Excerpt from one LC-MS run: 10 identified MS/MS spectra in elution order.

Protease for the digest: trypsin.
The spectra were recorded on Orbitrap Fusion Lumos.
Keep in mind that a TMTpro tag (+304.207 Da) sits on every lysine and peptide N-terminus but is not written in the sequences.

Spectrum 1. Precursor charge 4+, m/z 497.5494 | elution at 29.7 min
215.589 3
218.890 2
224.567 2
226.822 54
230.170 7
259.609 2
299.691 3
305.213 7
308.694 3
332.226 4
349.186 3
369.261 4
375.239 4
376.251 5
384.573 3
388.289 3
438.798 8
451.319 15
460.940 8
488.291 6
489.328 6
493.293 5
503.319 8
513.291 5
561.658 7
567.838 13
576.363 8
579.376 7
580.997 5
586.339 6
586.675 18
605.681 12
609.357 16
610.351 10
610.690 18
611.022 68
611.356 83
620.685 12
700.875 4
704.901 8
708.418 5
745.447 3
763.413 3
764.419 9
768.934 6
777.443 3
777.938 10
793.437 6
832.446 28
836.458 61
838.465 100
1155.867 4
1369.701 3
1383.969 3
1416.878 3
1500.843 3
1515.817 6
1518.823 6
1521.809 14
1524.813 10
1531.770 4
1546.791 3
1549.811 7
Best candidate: KREEQEQK (confidence 90%)
Chemical formula: C67[13C]21H150N18[15N]6O26 | Intensity explained: 12%
Peak labels: y1 (451.319); y2 (579.376); y3 (708.418); b1++ (369.261); b4+++ (384.573); b6++ (704.901); b7++ (768.934); b2-NH3++ (438.798); b3-NH3++ (503.319); b4-NH3++ (567.838); prec-NH3++++ (493.293); whole tag (305.213)

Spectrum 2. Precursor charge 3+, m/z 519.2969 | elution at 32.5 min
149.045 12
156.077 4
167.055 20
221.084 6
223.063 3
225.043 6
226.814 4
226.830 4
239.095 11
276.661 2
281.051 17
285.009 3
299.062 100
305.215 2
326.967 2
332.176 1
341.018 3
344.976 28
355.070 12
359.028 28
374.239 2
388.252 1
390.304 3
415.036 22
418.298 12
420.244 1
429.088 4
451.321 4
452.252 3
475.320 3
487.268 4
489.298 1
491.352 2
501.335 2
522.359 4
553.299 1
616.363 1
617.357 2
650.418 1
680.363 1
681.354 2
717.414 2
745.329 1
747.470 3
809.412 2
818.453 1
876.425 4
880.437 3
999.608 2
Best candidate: M[+15.9949]TQQPQAK (confidence 90%)
Chemical formula: C54[13C]14H116N14[15N]4O20S | Intensity explained: 8%
Peak labels: y1 (451.321); y2 (522.359); y3 (650.418); y4 (747.470); y4++ (374.239); b1 (452.252); b2 (553.299); b3 (681.354); b4 (809.412); b2-CH4SO (489.298); b3-CH4SO (617.357); whole tag (305.215)

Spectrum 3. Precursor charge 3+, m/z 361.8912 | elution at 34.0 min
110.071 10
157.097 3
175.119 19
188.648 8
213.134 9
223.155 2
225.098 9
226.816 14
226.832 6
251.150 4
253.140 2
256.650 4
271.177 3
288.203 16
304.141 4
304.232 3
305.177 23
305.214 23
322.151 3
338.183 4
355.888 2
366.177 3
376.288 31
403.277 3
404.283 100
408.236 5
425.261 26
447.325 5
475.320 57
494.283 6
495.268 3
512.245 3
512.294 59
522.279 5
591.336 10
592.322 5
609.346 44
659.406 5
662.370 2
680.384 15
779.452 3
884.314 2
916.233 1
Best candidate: VAPSHLR (confidence 99%)
Chemical formula: C42[13C]7H83N13[15N]2O12 | Intensity explained: 91%
Peak labels: y1 (175.119); y2 (288.203); y3 (425.261); y3++ (213.134); y4 (512.294); y4++ (256.650); y5 (609.346); y5++ (305.177); y6 (680.384); b1 (404.283); b2 (475.320); b4 (659.406); y2-NH3 (271.177); y3-NH3 (408.236); y4-H2O (494.283); y4-NH3 (495.268); y5-H2O (591.336); y5-NH3 (592.322); y6-H2O (662.370); a1 (376.288); a2 (447.325); prec-H2O+++ (355.888); int HL-CO (223.155); int SH (225.098); int HL (251.150); int PSH-H2O (304.141); int PSH (322.151); int SHL (338.183); immonium H (110.071); whole tag (305.214)

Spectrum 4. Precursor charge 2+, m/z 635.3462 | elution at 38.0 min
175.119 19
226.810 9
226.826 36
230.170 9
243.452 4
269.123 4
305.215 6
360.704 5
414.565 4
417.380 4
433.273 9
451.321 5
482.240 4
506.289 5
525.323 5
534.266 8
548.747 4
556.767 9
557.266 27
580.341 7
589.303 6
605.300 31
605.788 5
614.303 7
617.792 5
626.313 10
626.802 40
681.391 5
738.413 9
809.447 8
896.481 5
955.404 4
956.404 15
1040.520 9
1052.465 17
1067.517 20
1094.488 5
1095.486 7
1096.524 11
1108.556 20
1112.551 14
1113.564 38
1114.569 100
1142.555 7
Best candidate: GAFTGASAQR (confidence 90%)
Chemical formula: C48[13C]7H89N15[15N]2O17 | Intensity explained: 13%
Peak labels: y1 (175.119); y6 (589.303); b2 (433.273); b3 (580.341); b4 (681.391); b5 (738.413); b6 (809.447); b7 (896.481); whole tag (305.215)

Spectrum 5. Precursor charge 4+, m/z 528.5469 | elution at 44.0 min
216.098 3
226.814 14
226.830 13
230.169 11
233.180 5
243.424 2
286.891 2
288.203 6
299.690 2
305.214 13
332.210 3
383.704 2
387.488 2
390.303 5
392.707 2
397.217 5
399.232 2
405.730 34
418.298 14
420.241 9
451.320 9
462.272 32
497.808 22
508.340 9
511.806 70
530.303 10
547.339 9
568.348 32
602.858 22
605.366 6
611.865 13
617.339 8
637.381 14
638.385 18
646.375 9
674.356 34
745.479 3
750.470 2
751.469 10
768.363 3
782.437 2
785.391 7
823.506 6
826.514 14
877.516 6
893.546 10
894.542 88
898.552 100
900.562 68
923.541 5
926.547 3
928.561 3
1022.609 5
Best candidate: RHPDLVISSQGSNQLR (confidence 99%)
Chemical formula: C83[13C]7H152N28[15N]2O28 | Intensity explained: 39%
Peak labels: y2 (288.203); y4 (530.303); y5 (617.339); y6 (674.356); b2++ (299.690); b4++ (405.730); b5 (923.541); b5++ (462.272); b6 (1022.609); b6++ (511.806); b7++ (568.348); b8++ (611.865); y3-NH3 (399.232); y7-NH3 (785.391); y7-H2O++ (392.707); b4-NH3++ (397.217); b8-H2O++ (602.858); b9-H2O++ (646.375); b12-H2O++ (782.437); whole tag (305.214)

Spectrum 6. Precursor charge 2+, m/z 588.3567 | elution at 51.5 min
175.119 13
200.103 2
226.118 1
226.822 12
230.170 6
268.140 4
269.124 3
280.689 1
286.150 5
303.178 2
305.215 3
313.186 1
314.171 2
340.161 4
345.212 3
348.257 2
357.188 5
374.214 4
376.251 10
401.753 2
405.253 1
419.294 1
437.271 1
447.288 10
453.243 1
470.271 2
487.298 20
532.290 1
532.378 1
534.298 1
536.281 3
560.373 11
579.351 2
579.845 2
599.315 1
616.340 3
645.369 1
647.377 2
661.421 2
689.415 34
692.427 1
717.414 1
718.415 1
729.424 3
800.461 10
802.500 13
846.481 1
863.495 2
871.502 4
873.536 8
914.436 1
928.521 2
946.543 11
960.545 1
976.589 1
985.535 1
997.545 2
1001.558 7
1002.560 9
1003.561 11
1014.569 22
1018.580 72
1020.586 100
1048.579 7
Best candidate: AAIELAQR (confidence 99%)
Chemical formula: C45[13C]7H91N13[15N]2O15 | Intensity explained: 36%
Peak labels: y1 (175.119); y2 (303.178); y3 (374.214); y4 (487.298); y5 (616.340); y6 (729.424); y7 (800.461); b1 (376.251); b2 (447.288); b3 (560.373); b4 (689.415); b5 (802.500); b6 (873.536); y2-NH3 (286.150); y3-NH3 (357.188); y4-NH3 (470.271); y5-NH3 (599.315); a1 (348.257); a2 (419.294); a3 (532.378); a4 (661.421); prec-H2O++ (579.351); prec-NH3++ (579.845); int LAQ (313.186); int AIE (314.171); whole tag (305.215)

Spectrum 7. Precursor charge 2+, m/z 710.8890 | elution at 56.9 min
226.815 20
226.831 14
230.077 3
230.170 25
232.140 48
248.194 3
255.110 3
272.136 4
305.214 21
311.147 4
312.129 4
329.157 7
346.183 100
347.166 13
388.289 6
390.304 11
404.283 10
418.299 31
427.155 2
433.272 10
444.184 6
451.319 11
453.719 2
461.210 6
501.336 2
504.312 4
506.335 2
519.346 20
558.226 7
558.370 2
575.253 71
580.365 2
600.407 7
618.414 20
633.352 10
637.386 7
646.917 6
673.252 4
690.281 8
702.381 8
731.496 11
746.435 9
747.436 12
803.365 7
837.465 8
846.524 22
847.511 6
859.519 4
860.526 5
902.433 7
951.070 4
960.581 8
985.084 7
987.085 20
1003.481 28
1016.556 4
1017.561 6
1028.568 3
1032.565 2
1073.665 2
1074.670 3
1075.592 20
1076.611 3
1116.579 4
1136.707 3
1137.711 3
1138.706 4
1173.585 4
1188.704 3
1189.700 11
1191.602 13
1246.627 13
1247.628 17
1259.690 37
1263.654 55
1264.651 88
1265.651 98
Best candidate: ITVLDNDGNR (confidence 99%)
Chemical formula: C53[13C]7H102N16[15N]2O21 | Intensity explained: 39%
Peak labels: y3 (346.183); y4 (461.210); y5 (575.253); y6 (690.281); y7 (803.365); y8 (902.433); y9 (1003.481); b1 (418.299); b2 (519.346); b3 (618.414); b4 (731.496); b5 (846.524); b7 (1075.592); y2-NH3 (272.136); y3-NH3 (329.157); y4-NH3 (444.184); y5-NH3 (558.226); y6-NH3 (673.252); b2-H2O (501.336); b3-H2O (600.407); a1 (390.304); prec-NH3++ (702.381); whole tag (305.214)
Another precursor seems to contribute: QAEILKAEGEK (3+), giving y1 (451.319); b2 (504.312); y2 (580.365); b3 (633.352); y3 (637.386); b4 (746.435); y5 (837.465); b5 (859.519)

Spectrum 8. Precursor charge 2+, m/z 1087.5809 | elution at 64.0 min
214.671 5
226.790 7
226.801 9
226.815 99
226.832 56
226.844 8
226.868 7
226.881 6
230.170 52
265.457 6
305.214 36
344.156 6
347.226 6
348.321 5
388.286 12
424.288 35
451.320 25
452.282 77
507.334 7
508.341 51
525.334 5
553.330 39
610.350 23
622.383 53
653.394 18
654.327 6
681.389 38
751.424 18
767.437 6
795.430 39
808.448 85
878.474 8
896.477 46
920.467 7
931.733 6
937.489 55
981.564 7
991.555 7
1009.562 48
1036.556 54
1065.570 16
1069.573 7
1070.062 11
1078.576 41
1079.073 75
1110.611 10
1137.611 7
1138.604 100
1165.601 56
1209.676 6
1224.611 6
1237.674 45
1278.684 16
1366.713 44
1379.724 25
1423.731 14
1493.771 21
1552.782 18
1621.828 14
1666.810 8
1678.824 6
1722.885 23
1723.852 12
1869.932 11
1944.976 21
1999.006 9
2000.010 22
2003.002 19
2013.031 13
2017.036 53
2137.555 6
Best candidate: FTGANTLEVEGENGK (confidence 99%)
Chemical formula: C82[13C]14H154N20[15N]4O32 | Intensity explained: 72%
Peak labels: y1 (451.320); y2 (508.341); y3 (622.383); y4 (751.424); y5 (808.448); y6 (937.489); y7 (1036.556); y8 (1165.601); y9 (1278.684); y10 (1379.724); y11 (1493.771); y13 (1621.828); y14 (1722.885); b1 (452.282); b2 (553.330); b3 (610.350); b4 (681.389); b5 (795.430); b6 (896.477); b7 (1009.562); b8 (1138.604); b9 (1237.674); b10 (1366.713); b11 (1423.731); b12 (1552.782); b13 (1666.810); b14 (1723.852); y6-NH3 (920.467); b6-H2O (878.474); b7-H2O (991.555); a1 (424.288); a2 (525.334); a4 (653.394); a5 (767.437); a7 (981.564); a8 (1110.611); a9 (1209.676); prec-H2O++ (1078.576); prec-NH3++ (1079.073); int TGAN (344.156); whole tag (305.214)

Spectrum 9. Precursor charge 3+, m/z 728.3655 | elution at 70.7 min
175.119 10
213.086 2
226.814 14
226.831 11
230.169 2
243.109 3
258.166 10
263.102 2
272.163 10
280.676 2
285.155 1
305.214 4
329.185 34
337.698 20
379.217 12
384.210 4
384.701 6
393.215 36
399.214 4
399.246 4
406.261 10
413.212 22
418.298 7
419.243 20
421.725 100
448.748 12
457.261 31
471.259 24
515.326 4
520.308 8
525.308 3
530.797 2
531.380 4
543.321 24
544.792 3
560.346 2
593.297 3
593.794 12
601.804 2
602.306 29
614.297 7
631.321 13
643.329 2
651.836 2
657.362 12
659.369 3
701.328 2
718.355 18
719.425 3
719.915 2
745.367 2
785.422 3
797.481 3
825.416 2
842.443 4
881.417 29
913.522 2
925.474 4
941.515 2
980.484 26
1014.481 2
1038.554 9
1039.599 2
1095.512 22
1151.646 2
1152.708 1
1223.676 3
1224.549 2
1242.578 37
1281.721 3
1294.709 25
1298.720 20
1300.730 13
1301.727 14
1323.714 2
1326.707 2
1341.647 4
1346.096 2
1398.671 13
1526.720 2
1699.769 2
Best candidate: THNQGVFDVYSPDMLR (confidence 99%)
Chemical formula: C90[13C]7H148N24[15N]2O29S | Intensity explained: 68%
Peak labels: y1 (175.119); y3 (419.243); y5 (631.321); y6 (718.355); y7 (881.417); y8 (980.484); y9 (1095.512); y10 (1242.578); y11 (1341.647); y12 (1398.671); y13 (1526.720); b1 (406.261); b2 (543.321); b2++ (272.163); b3 (657.362); b3++ (329.185); b4 (785.422); b4++ (393.215); b5 (842.443); b5++ (421.725); b6 (941.515); b6++ (471.259); b7++ (544.792); b8++ (602.306); b9++ (651.836); b12++ (825.416); y5-NH3 (614.297); y6-NH3 (701.328); b2-H2O (525.308); b4-H2O++ (384.210); b4-NH3++ (384.701); b5-NH3++ (413.212); b8-H2O++ (593.297); b8-NH3++ (593.794); b9-NH3++ (643.329); a2 (515.326); a6 (913.522); int PD (213.086); int NQ (243.109); int FD (263.102); int QGV (285.155); whole tag (305.214)

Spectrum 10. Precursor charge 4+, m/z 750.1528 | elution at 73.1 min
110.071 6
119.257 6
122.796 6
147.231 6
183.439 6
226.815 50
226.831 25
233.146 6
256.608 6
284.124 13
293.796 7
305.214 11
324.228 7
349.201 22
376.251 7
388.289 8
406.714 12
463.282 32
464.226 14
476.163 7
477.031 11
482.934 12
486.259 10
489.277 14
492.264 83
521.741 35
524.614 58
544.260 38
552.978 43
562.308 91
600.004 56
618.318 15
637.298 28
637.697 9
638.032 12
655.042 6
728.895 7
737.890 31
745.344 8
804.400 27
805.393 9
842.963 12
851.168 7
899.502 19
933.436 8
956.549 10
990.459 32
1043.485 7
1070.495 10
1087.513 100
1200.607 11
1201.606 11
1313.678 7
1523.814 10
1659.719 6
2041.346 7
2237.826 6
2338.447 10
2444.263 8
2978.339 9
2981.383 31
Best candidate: ASPHDDDKPILLPGEWEVNTR (confidence 99%)
Chemical formula: C121[13C]14H211N31[15N]4O41 | Intensity explained: 69%
Peak labels: y4 (489.277); y5 (618.318); y6 (804.400); y7 (933.436); y8 (990.459); y9 (1087.513); y9++ (544.260); y10 (1200.607); y11 (1313.678); y13 (1523.814); b1 (376.251); b2 (463.282); b4++ (349.201); b5++ (406.714); b6++ (464.226); b7++ (521.741); b8++ (737.890); b8+++ (492.264); b9+++ (524.614); b10++ (842.963); b10+++ (562.308); b11++ (899.502); b11+++ (600.004); b12+++ (637.697); y9-NH3 (1070.495); int PGE (284.124); int PIL (324.228); immonium H (110.071); whole tag (305.214); b12+++ 13C (638.032); y10 13C (1201.606)